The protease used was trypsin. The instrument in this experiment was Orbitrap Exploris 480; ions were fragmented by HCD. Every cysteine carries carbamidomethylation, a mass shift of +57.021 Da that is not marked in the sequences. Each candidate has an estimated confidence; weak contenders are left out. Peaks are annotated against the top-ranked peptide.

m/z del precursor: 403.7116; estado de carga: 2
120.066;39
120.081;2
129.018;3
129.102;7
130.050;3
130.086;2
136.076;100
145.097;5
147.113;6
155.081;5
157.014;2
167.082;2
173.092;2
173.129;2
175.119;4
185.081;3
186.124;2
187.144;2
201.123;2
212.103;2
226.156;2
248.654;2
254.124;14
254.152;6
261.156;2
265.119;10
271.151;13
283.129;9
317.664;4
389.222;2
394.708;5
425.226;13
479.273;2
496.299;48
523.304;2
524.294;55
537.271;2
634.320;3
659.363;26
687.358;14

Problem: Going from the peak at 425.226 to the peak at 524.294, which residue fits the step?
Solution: Gap of 99.068 observed, consistent with residue mass 99.068 for valine (V).

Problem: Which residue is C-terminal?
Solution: It is threonine (T).

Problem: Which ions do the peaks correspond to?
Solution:
136.076 Y immonium
524.294 b5
496.299 a5
120.066 y1
659.363 a6
687.358 b6
254.124 b2-NH3
425.226 b4
271.151 b2
265.119 y2-H2O
283.129 y2
254.152 PGV internal
394.708 precursor-H2O²⁺
155.081 PG internal

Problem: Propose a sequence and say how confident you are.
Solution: NRPGVYT, probable, 90%

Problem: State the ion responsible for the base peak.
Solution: Peak m/z 136.076 -> Y immonium: the immonium ion of tyrosine.

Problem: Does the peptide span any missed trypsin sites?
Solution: No missed cleavages.